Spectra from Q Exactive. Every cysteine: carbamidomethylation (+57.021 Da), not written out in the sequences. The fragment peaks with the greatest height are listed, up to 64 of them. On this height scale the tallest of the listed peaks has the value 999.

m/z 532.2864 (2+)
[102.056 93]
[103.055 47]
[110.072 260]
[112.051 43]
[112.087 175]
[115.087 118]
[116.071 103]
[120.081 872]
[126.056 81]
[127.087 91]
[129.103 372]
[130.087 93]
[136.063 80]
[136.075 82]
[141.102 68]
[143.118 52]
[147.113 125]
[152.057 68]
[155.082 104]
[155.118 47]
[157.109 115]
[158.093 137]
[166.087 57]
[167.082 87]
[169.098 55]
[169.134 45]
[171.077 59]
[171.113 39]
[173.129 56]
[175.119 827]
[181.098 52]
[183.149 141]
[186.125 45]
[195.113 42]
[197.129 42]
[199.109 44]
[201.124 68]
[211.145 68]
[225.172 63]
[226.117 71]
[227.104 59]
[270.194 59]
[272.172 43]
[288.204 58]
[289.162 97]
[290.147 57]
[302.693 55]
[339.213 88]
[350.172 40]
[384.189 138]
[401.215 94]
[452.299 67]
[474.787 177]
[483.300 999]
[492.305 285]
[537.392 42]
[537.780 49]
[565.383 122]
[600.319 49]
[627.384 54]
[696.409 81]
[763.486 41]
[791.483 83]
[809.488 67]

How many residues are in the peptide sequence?
It has 8 residues.

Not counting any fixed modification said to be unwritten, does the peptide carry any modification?
Yes. To report: phosphorylation on S3.

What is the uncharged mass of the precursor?
Applying (m/z − 1.00728) × 2 yields 1062.558 Da.

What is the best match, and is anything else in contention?
RLS[Phospho]ILPER [0.99]

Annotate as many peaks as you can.
ion	m/z
parent-H3PO4++	483.300
y1	175.119
imm. R-NH3	112.087
y3-NH3	384.189
y1-NH3	158.093
b5-H3PO4	565.383
y1-H2O	157.109
y3	401.215
imm. E	102.056
b3-H3PO4	339.213
b7-H3PO4	791.483
y6-H3PO4	696.409
b4-H3PO4	452.299
y7-H3PO4	809.488
b2	270.194
y5	627.384

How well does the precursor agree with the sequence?
Compared with the calculated m/z (532.2866), the error amounts to -0.4 ppm.

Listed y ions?
y1, y3 and y5.